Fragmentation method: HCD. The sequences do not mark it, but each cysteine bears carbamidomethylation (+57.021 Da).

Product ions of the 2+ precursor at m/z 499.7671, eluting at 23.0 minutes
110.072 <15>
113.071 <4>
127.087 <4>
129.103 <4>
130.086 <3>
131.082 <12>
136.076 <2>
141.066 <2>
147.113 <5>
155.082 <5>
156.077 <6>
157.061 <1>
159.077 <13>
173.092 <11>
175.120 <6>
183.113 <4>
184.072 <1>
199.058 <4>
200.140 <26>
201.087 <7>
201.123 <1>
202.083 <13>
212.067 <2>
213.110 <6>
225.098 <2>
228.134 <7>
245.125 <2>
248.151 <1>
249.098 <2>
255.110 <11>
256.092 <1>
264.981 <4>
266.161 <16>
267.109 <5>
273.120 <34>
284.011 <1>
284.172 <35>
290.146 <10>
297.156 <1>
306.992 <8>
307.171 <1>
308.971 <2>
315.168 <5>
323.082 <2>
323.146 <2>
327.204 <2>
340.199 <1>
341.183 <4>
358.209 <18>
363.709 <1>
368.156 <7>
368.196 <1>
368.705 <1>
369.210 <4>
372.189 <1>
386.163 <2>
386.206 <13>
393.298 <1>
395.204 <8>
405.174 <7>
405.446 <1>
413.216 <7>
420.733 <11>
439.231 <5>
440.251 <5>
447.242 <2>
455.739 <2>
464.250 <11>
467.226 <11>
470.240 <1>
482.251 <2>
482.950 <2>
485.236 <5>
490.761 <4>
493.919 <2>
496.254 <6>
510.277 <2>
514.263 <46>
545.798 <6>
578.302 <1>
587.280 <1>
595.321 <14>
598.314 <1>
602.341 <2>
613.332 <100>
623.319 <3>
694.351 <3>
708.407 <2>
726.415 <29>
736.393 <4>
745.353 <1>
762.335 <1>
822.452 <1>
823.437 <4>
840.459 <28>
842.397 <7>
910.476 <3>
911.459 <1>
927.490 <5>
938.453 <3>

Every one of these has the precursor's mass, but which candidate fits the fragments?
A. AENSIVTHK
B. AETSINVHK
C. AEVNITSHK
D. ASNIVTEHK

Option D, ASNIVTEHK. Matching b and y ions: 5 for A, 5 for B, 5 for C and 15 for D.

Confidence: secure
Matched peaks: 613.332 = y5, 514.263 = y4, 284.172 = y2, 273.120 = b3, 726.415 = y6, 840.459 = y7, 200.140 = internal NI-CO, 358.209 = a4, 266.161 = y2-H2O, 110.072 = imm. H, 595.321 = y5-H2O, 159.077 = b2, 202.083 = internal SN, 386.206 = b4, 131.082 = a2, 464.250 = y8 2+, 467.226 = internal VTEH, 255.110 = b3-H2O, 420.733 = y7 2+, 395.204 = y3-H2O, 413.216 = y3, 368.156 = internal TEH, 228.134 = internal NI, 496.254 = y4-H2O, 147.113 = y1, 927.490 = y8, 267.109 = internal EH, 315.168 = internal SNI, 823.437 = y7-NH3, 129.103 = y1-H2O, 183.113 = internal VT-H2O, 490.761 = precursor-H2O 2+, 130.086 = y1-NH3, 141.066 = b2-H2O, 455.739 = y8-NH3 2+, 708.407 = y6-H2O, 245.125 = a3, 249.098 = internal EH-H2O, 327.204 = internal NIV, 256.092 = b3-NH3, 297.156 = internal SNI-H2O, 368.196 = b4-H2O, 184.072 = internal SN-H2O, 201.123 = internal VT, 822.452 = y7-H2O, 363.709 = y6 2+, 307.171 = y5 2+